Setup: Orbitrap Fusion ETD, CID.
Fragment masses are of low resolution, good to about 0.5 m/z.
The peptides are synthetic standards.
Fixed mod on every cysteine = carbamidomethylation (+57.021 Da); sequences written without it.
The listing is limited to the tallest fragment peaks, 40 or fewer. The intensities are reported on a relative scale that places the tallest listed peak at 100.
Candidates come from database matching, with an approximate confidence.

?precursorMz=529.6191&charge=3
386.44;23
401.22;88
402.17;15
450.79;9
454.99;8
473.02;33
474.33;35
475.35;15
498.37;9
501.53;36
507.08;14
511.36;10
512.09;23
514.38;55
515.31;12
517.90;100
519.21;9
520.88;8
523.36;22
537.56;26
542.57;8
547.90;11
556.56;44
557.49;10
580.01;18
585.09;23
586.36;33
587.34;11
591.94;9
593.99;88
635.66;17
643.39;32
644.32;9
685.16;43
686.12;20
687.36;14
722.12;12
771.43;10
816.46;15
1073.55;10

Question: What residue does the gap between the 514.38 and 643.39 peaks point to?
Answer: Gap 129.01: glutamate (E), residue mass 129.04.

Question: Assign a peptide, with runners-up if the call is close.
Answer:
1) GSSKLITEQELPER	high, 99%

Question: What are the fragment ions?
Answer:
401.22  y3
514.38  y4
643.39  y5
771.43  y6
386.44  y6(2+)
450.79  y7(2+)
501.53  y8(2+)
722.12  y12(2+)
586.36  b6
816.46  b8
473.02  b9(2+)
1073.55  b10
537.56  b10(2+)
593.99  b11(2+)
402.17  y3 13C
515.31  y4 13C
587.34  b6 13C
644.32  y5 13C